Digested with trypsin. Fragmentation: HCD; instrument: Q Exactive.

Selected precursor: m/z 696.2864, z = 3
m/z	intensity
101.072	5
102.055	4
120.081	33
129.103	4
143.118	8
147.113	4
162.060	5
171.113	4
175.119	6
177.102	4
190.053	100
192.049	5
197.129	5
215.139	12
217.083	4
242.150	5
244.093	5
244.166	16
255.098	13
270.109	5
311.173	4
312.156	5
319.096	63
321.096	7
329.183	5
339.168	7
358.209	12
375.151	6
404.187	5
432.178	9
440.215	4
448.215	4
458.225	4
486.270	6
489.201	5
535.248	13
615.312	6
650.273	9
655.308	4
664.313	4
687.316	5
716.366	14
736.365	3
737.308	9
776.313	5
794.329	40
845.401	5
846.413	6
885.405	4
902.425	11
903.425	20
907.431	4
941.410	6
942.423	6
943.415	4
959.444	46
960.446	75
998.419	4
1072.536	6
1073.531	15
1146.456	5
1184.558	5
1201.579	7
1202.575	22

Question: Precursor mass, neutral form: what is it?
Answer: 2085.837 Da, which is the difference m/z − 1.00728 multiplied by 3.

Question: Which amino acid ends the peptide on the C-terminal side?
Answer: R, arginine.

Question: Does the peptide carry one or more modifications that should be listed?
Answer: Nope.

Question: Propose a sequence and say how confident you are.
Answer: AVGTESEAGDGDGFGSDSGSER - 0.99

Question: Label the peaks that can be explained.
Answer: 102.055 -> immonium E, 120.081 -> immonium F, 143.118 -> a2, 171.113 -> b2, 175.119 -> y1, 244.093 -> int(AGD), 311.173 -> b4-H2O, 329.183 -> b4, 375.151 -> int(GTES), 440.215 -> b5-H2O, 448.215 -> y4, 458.225 -> b5, 535.248 -> y5, 650.273 -> y6, 737.308 -> y7, 776.313 -> y8-H2O, 794.329 -> y8, 998.419 -> y10, 1146.456 -> b13

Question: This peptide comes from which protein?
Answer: Migration and invasion enhancer 1 (RCJMB04_26b22, Q5ZIH7, Gallus gallus), residues 11 to 32.

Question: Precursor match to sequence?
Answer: m/z calculated: 696.2859. Resulting error: +0.7 ppm.

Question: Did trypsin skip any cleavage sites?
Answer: Zero.